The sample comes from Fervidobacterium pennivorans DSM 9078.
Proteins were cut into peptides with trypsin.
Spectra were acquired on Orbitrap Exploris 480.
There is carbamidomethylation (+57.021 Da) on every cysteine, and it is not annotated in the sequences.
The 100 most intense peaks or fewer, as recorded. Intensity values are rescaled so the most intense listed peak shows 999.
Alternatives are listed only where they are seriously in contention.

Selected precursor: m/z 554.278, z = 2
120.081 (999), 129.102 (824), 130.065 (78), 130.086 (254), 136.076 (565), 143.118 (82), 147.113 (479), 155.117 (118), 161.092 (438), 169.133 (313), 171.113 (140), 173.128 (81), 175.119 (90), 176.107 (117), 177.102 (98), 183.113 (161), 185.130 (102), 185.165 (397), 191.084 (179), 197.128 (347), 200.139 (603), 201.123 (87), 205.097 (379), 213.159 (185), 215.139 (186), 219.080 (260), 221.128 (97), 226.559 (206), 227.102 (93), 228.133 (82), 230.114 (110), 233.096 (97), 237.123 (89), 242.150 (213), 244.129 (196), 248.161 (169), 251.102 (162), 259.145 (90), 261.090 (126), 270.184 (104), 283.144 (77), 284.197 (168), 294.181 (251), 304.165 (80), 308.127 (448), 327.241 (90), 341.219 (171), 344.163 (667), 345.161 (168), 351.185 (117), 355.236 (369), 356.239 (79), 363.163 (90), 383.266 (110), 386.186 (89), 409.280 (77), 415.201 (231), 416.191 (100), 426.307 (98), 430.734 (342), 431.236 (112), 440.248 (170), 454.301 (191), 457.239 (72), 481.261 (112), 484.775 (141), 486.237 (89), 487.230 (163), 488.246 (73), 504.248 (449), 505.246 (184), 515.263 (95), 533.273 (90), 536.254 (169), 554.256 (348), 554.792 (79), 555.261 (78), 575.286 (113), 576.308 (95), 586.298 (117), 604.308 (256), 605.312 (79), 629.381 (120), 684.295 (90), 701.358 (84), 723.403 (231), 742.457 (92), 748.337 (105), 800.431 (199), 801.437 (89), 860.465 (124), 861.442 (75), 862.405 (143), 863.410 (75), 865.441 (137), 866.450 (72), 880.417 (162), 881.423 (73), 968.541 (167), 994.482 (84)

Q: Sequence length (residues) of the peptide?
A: 12 residues long.

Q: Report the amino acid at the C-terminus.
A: A = alanine.

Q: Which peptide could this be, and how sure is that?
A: FGVSAAAPVM[Oxidation]AA
Conf.: 0.99
Not ruled out: none close

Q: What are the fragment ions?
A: 161.09 y2, 308.13 y3, 504.25 y5, 575.29 y6, 205.10 b2, 304.17 b3, 533.27 b6, 604.31 b7, 701.36 b8, 800.43 b9, 244.13 y3-CH4SO, 440.25 y5-CH4SO, 515.26 b6-H2O, 586.30 b7-H2O, 177.10 a2, 230.11 int. SAA, 344.16 int. PVM[Oxidation], 415.20 int. APVM[Oxidation], 120.08 immonium F, 505.25 y5 13C, 605.31 b7 13C, 801.44 b9 13C

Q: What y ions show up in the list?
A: y2, y3, y5 and y6.

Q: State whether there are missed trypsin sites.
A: Count: 0.

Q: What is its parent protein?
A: Large ribosomal subunit protein bL12 (rplL, H9UF10), residues 29 to 40.